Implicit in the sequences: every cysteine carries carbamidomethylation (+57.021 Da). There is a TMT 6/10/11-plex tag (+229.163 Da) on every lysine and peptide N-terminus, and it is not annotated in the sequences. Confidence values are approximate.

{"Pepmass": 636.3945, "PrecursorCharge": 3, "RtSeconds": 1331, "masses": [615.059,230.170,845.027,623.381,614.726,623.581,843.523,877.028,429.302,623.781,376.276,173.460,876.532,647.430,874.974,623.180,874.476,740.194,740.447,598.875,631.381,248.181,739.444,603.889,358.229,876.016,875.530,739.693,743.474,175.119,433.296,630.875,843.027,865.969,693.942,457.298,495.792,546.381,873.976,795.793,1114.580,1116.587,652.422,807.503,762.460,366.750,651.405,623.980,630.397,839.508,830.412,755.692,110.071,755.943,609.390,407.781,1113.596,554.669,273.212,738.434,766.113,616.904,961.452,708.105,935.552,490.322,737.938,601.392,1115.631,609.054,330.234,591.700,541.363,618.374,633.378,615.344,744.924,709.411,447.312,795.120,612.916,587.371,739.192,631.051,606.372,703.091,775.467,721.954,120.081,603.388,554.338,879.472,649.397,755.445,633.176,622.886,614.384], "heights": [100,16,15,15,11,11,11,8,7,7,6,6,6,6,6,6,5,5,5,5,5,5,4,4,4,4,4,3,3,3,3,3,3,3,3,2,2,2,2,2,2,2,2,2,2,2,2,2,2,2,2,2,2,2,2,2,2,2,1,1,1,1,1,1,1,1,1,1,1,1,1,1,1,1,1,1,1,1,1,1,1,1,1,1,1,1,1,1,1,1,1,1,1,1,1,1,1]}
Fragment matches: 376.276 y1 | 433.296 y2 | 546.381 y3 | 647.430 y4 | 762.460 y5 | 616.904 y7^2 | 652.422 y8^2 | 775.467 y10^2 | 358.229 b1 | 457.298 b2 | 630.875 b7^2 | 737.938 b9^2 | 743.474 y10-CH4SO^2 | 330.234 a1 | 429.302 a2 | 615.059 precursor-CH4SO^3 | 230.170 whole tag | 631.381 b7^2 13C | 738.434 b9^2 13C
Proposed peptides:
#1 QVM(+15.99)ALKDTIGK 90%
Molecular formula: C76[13C]12H154N17[15N]3O23S
Matched intensity: 42%
Protein match: Outer dense fiber protein 2 (ODF2, Q5BJF6)
Protein's organism: Homo sapiens
Precursor neutral mass: 1906.162 Da
Stretches of unproven order: L5-K6

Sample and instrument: Species: Homo sapiens. Digestion was done with trypsin. Spectra were acquired by HCD fragmentation; the instrument was Orbitrap Fusion.